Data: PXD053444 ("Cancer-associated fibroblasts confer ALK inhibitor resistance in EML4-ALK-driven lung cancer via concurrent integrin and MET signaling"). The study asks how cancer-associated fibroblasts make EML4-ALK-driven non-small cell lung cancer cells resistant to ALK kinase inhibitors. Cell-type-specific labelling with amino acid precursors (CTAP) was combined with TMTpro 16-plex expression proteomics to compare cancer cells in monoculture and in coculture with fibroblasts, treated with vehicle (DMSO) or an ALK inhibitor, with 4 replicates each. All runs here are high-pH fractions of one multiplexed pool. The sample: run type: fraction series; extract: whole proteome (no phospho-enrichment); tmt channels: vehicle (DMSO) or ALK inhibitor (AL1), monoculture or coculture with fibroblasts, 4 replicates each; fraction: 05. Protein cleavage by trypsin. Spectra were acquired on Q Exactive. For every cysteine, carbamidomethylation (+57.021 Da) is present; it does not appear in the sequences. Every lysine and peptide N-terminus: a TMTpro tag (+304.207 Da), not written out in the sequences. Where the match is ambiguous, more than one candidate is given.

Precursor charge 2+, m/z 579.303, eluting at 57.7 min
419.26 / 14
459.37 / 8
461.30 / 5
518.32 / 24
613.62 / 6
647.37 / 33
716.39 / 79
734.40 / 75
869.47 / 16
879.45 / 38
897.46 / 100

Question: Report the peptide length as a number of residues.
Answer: Number of residues: 7.

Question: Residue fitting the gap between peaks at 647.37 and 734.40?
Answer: Peak-to-peak difference 87.03; matches serine (S), residue mass 87.03.

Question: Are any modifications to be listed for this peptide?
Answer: No.

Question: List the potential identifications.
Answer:
  NVESYLE	98%

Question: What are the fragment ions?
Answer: 419.26 [b1], 518.32 [b2], 647.37 [b3], 716.39 [b4-H2O], 734.40 [b4], 869.47 [a5], 879.45 [b5-H2O], 897.46 [b5]

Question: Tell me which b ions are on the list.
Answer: b1, b2, b3, b4 and b5.

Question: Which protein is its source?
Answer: Ectopic P granules protein 5 homolog (EPG5, Q9HCE0), residues 271 to 277; it is shared, with other genes numbering 1.

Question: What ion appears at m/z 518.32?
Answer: Ion b2 is the peak at m/z 518.32: the first 2 residues (NV), charge 1+.